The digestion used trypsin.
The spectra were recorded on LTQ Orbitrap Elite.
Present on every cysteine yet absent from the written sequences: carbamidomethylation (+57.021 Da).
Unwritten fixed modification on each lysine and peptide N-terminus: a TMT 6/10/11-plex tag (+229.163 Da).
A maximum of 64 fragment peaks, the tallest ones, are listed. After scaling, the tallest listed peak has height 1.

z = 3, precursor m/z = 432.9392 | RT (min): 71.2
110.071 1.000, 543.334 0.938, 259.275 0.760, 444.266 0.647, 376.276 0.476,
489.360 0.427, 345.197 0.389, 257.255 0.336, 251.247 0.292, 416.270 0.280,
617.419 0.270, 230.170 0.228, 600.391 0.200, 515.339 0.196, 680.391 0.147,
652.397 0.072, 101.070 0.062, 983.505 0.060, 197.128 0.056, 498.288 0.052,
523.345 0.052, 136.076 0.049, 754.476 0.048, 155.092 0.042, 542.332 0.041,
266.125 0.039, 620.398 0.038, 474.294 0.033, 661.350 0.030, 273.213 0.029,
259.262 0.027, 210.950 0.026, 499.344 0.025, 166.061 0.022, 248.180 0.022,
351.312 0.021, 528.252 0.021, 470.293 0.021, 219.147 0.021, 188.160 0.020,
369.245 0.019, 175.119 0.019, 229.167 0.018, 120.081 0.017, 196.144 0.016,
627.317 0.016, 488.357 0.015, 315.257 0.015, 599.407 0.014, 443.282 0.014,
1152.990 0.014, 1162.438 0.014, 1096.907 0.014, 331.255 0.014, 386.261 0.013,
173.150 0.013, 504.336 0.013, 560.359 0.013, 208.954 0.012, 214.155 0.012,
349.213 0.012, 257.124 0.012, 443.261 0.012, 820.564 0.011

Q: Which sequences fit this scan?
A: DVVHQLK (high, 99%)

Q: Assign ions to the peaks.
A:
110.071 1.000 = immonium H, 543.334 0.938 = b3, 259.275 0.760 = unassigned, 444.266 0.647 = b2, 376.276 0.476 = y1,
489.360 0.427 = y2, 345.197 0.389 = b1, 257.255 0.336 = unassigned, 251.247 0.292 = unassigned, 416.270 0.280 = a2,
617.419 0.270 = y3, 230.170 0.228 = whole tag, 600.391 0.200 = y3-NH3, 515.339 0.196 = a3, 680.391 0.147 = b4,
652.397 0.072 = a4, 101.070 0.062 = immonium Q, 983.505 0.060 = unassigned, 197.128 0.056 = unassigned, 498.288 0.052 = unassigned,
523.345 0.052 = unassigned, 136.076 0.049 = unassigned, 754.476 0.048 = y4, 155.092 0.042 = unassigned, 542.332 0.041 = unassigned,
266.125 0.039 = int HQ, 620.398 0.038 = unassigned, 474.294 0.033 = unassigned, 661.350 0.030 = unassigned, 273.213 0.029 = unassigned,
259.262 0.027 = unassigned, 210.950 0.026 = unassigned, 499.344 0.025 = unassigned, 166.061 0.022 = unassigned, 248.180 0.022 = unassigned,
351.312 0.021 = unassigned, 528.252 0.021 = unassigned, 470.293 0.021 = unassigned, 219.147 0.021 = unassigned, 188.160 0.020 = unassigned,
369.245 0.019 = unassigned, 175.119 0.019 = unassigned, 229.167 0.018 = unassigned, 120.081 0.017 = unassigned, 196.144 0.016 = unassigned,
627.317 0.016 = unassigned, 488.357 0.015 = unassigned, 315.257 0.015 = unassigned, 599.407 0.014 = y3-H2O, 443.282 0.014 = unassigned,
1152.990 0.014 = unassigned, 1162.438 0.014 = unassigned, 1096.907 0.014 = unassigned, 331.255 0.014 = unassigned, 386.261 0.013 = unassigned,
173.150 0.013 = unassigned, 504.336 0.013 = unassigned, 560.359 0.013 = unassigned, 208.954 0.012 = unassigned, 214.155 0.012 = unassigned,
349.213 0.012 = unassigned, 257.124 0.012 = unassigned, 443.261 0.012 = unassigned, 820.564 0.011 = unassigned

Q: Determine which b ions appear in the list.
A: b1, b2, b3 and b4.

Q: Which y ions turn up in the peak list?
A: y1, y2, y3 and y4.